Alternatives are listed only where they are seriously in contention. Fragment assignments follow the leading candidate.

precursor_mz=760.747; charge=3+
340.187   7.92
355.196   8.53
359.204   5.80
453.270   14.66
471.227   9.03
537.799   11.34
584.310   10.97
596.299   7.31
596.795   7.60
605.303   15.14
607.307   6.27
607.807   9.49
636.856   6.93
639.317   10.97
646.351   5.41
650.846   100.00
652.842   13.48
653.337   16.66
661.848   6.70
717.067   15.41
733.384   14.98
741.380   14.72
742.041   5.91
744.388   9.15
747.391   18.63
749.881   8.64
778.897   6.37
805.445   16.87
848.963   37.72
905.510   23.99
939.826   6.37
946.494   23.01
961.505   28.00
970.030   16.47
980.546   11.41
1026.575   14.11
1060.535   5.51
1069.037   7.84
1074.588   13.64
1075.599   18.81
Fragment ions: internal PLE = 340.19, internal PEK = 355.20, internal PLEL = 453.27, b4 = 471.23, y11(2+) = 537.80, b5 = 584.31, y6 = 646.35, y13(2+) = 650.85, b6-H2O = 653.34, y21(3+) = 717.07, y7 = 733.38, y16(2+) = 805.45, y17(2+) = 848.96, y18(2+) = 905.51, y10 = 946.49, y19(2+) = 970.03, b9 = 980.55, y20(2+) = 1026.58, y11 = 1074.59
Candidates, best first: {"MPLELSVPIPEKGGVSVEVGSR": "90%"}
Elemental formula: C100H170N26O32S | Monoisotopic mass: 2279.2195 Da | Intensity explained: 63% | Cleavages seen: 11 of 21 | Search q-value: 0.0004 | Neutral mass: 2279.219 Da | Residues whose order the peaks leave open: V7-I9, P10-E11, G13-V15, V17-R22

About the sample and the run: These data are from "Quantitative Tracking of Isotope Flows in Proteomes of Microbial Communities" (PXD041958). Experimental condition: organism: acid mine drainage microbial community; material: biofilm; time: time point 0; setting: laboratory bioreactor, 40 °C, aerobic. The sample was digested using trypsin. Spectra were acquired by CID fragmentation; the instrument was LTQ Orbitrap Velos.